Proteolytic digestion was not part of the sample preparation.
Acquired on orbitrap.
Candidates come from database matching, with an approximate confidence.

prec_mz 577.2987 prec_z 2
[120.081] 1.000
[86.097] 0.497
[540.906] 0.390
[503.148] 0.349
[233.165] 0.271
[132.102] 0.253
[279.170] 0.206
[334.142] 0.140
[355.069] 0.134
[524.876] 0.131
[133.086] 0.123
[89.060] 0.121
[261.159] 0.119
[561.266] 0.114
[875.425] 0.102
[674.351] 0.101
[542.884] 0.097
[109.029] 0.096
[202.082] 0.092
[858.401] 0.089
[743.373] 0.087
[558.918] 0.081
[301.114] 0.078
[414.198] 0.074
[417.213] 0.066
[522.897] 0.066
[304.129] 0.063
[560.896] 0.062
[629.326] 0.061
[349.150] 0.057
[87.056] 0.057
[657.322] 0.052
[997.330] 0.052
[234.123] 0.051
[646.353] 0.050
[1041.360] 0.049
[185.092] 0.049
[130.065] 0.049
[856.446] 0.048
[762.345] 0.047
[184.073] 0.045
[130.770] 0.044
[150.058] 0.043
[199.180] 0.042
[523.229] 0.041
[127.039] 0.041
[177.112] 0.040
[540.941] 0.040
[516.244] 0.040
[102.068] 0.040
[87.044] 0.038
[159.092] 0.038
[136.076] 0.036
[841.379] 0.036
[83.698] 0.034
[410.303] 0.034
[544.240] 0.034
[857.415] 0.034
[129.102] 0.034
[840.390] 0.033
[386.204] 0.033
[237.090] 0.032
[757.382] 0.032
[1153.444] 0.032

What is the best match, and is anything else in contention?
FLGENISNFL
ID confidence: almost certain, 99%
Close rivals: none

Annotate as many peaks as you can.
- 120.081: immonium F
- 86.097: immonium L/I
- 233.165: a2
- 132.102: y1
- 279.170: y2
- 261.159: b2
- 561.266: b5
- 875.425: b8
- 674.351: b6
- 202.082: int. SN
- 858.401: b8-17
- 743.373: b7-18
- 301.114: int. GEN
- 414.198: int. LGEN
- 349.150: int. SNF
- 87.056: immonium N
- 657.322: b6-17
- 646.353: a6
- 184.073: int. SN-18
- 544.240: b5-17
- 857.415: b8-18

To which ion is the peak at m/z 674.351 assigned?
The peak at m/z 674.351 is b6: the first 6 residues (FLGENI), charge 1+.

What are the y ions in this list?
y1 and y2.

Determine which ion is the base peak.
What appears at m/z 120.081 is immonium F, namely the immonium ion of phenylalanine.